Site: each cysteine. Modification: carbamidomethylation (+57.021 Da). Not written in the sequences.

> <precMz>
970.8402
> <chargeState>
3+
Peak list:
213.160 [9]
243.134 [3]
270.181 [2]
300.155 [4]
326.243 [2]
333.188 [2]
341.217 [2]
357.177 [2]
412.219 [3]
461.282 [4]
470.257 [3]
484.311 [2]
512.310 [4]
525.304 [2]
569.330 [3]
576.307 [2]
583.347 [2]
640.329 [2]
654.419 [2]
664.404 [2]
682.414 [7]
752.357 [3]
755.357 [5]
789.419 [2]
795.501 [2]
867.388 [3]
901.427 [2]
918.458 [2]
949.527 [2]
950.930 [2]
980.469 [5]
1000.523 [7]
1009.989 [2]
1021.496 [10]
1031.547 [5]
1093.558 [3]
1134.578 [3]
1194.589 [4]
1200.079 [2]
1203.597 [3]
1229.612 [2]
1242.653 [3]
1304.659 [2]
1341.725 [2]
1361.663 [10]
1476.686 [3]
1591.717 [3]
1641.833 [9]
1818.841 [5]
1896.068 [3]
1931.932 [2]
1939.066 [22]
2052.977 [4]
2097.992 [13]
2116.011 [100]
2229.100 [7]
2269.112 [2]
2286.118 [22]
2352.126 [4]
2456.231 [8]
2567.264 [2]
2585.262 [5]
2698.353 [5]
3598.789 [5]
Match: IVLEGLGIPSLNIDDGTGDIENVDKTGR (high, 99%)
Formula: C124H208N34O46 | Theoretical neutral mass: 2909.4982 Da | Intensity explained: 69% | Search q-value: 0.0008 | Organism: Nematostella vectensis | Stretches of unproven order: I1-V2, N12-I13, G16-T17, G18-D19, N22-V23, T26-R28
Fragment ions:
ion	m/z
y3	333.188
y4	461.282
y5	576.307
y7	789.419
y8	918.458
y9	1031.547
y11	1203.597
y13	1361.663
y14	1476.686
y15	1591.717
y17	1818.841
y18	1931.932
y19++	1009.989
y20	2116.011
y21	2229.100
y22	2286.118
y24	2456.231
y25	2585.262
y26	2698.353
b2	213.160
b3	326.243
b5	512.310
b7	682.414
b8	795.501
y8-NH3	901.427
y20-H2O	2097.992
y22-NH3	2269.112
y25-H2O	2567.264
b7-H2O	664.404
a5	484.311
a7	654.419
internal LE	243.134
internal LEG	300.155
internal LNI	341.217
internal IEN	357.177
internal PSLN	412.219
internal PSLNI	525.304
internal PSLNID	640.329

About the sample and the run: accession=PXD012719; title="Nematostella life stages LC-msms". Biological source: Nematostella vectensis. Digestion of the proteins employed trypsin. Instrument of acquisition: Q Exactive. Peaks come from MaxQuant's processed lists, in which most multiply charged fragments are given as 1+.